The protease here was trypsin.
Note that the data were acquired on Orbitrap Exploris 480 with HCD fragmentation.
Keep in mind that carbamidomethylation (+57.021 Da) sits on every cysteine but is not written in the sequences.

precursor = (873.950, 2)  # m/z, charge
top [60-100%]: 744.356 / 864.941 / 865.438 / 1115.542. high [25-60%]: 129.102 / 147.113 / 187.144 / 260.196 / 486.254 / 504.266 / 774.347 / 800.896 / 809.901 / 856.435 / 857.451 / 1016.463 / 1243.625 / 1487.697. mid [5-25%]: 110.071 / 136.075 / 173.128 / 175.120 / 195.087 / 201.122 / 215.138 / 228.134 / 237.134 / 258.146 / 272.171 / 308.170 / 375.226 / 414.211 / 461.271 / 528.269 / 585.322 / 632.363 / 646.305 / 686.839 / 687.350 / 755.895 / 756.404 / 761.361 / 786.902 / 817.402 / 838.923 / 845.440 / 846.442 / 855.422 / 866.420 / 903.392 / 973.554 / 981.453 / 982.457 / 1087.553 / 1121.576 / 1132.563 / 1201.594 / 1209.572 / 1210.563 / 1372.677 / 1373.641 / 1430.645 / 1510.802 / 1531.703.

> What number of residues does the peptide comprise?
A total of 14 residues.

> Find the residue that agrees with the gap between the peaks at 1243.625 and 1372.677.
With a residue mass of 129.043, glutamate (E) matches the gap of 129.052.

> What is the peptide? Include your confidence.
RLEEMDEIVKEDLK (near certain)

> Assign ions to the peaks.
865.438 -> prec-NH3++; 744.356 -> b12++; 864.941 -> prec-H2O++; 1115.542 -> b9; 129.102 -> y1-H2O; 260.196 -> y2; 1016.463 -> b8; 774.347 -> b6; 486.254 -> y4-H2O; 1243.625 -> b10; 504.266 -> y4; 800.896 -> b13++; 147.113 -> y1; 1487.697 -> b12; 786.902 -> y13-H2O++; 903.392 -> b7; 632.363 -> y5; 973.554 -> y8; 1372.677 -> b11; 686.839 -> b11++; 375.226 -> y3; 528.269 -> b4; 1201.594 -> y10-H2O; 258.146 -> KE internal

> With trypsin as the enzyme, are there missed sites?
2 found, after R1 and K10.

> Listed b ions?
b4, b6, b7, b8, b9, b10, b11, b12 and b13.

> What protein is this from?
Uncharacterized protein (BILFYP9_04275, A0A6N2X6U1, Bacteroides intestinalis), residues 56 to 69; number of other genes with the same peptide: 2.

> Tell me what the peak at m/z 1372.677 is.
Ion: b11. m/z: 1372.677. Corresponds to the first 11 residues (RLEEMDEIVKE), charge 1+.